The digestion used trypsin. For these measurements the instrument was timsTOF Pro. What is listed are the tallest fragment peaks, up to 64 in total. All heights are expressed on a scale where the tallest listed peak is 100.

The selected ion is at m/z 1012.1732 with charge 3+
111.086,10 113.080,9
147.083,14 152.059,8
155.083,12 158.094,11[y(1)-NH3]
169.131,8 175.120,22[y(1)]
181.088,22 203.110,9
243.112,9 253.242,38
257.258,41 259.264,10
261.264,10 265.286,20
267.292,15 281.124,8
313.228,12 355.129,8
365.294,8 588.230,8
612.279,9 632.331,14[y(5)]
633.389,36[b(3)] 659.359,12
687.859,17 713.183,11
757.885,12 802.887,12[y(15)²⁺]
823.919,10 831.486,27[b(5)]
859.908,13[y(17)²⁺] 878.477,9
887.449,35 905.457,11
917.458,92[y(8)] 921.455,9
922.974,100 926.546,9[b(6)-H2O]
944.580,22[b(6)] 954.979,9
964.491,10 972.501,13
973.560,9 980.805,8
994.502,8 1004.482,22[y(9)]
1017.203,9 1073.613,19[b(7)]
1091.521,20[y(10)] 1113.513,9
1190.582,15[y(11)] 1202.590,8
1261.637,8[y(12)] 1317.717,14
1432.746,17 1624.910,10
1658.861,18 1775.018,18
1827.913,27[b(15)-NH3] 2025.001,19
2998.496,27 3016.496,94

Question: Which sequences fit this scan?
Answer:
1) [TMTpro]-SQLPTLEQDGGTQNAVSSPGMSQELR (prob. 99%)

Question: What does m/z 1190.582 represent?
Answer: The ion y(11) gives the peak at m/z 1190.582; it corresponds to the last 11 residues (VSSPGMSQELR), charge 1+.

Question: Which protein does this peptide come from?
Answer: Transcriptional coactivator YAP1 (Yap1, A0A9J7FXZ8), residues 340 to 365.